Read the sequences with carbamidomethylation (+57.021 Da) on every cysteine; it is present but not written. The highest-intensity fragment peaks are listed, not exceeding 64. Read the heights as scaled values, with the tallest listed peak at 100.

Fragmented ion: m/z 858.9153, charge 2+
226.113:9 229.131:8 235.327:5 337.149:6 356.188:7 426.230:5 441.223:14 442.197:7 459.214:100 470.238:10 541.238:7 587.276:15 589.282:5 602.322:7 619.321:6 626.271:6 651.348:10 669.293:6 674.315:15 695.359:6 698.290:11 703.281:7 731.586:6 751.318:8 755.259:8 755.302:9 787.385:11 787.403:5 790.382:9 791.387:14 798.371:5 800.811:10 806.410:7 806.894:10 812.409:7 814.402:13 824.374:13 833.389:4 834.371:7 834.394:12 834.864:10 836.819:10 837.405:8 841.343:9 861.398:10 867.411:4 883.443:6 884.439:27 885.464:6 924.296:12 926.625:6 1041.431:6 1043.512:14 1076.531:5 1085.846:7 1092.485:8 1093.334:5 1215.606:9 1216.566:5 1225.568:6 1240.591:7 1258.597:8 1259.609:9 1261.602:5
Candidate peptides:
1) WTK(+43.01)TCLPLSQPQQS 90%
Chemical formula: C74H117N21O24S
Calculated mass: 1715.8301 Da
Mass error: -8.2 ppm
Intensity explained: 39%
Bond coverage: 7 of 13
Observed mass: 1715.816 Da
Peaks accounted for: y4 (459.214); y5 +Q (587.276); y6 +S (674.315); y7 +L (787.403); y8 +P (884.439); y11 +TCL (1258.597); b6 (833.389); b8 +PL (1043.512); b13(2+) (806.410); y4-NH3 (442.197); y8-NH3 (867.411); b3-H2O (441.223); b5-NH3 (703.281); b10-H2O (1240.591); internal PLSQ (426.230); y11 iso1 (1259.609)

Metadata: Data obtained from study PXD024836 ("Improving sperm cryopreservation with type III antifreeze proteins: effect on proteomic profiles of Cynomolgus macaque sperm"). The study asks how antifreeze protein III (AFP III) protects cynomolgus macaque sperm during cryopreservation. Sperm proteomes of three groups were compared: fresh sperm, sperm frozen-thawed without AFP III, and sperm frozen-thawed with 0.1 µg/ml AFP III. Sample details: organism: Macaca fascicularis; material: sperm. For digestion, trypsin was used. What were the spectra measured on? timsTOF Pro.